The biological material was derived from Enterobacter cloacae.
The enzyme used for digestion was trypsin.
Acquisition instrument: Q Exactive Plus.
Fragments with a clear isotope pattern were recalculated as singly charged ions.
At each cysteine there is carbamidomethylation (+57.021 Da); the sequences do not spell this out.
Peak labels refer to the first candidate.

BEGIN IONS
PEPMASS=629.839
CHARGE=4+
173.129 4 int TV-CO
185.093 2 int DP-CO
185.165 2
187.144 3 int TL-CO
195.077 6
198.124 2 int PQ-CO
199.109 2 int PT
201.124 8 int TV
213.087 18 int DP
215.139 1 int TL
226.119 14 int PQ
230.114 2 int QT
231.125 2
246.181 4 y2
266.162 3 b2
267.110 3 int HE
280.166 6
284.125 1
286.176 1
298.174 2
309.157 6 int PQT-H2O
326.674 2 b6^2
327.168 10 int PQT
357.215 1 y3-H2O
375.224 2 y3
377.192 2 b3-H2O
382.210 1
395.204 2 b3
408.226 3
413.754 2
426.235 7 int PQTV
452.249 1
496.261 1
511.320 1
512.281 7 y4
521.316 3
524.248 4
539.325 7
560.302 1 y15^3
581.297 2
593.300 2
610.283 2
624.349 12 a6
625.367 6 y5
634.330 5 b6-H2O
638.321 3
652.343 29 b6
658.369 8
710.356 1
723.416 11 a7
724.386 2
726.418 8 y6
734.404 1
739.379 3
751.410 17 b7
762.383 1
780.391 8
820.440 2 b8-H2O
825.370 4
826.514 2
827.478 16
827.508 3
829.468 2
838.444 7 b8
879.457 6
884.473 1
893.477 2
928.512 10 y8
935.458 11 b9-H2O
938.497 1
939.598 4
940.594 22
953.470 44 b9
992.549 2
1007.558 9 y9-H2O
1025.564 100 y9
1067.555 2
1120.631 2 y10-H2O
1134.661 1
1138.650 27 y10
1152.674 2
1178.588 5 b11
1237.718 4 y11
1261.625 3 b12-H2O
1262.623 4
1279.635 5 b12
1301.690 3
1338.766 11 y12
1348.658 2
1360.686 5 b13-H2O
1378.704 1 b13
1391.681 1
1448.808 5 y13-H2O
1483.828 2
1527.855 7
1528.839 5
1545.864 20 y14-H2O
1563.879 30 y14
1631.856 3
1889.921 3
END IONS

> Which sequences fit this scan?
KHESGIVSDPQTVLPTTTLHEVK (prob. 99%)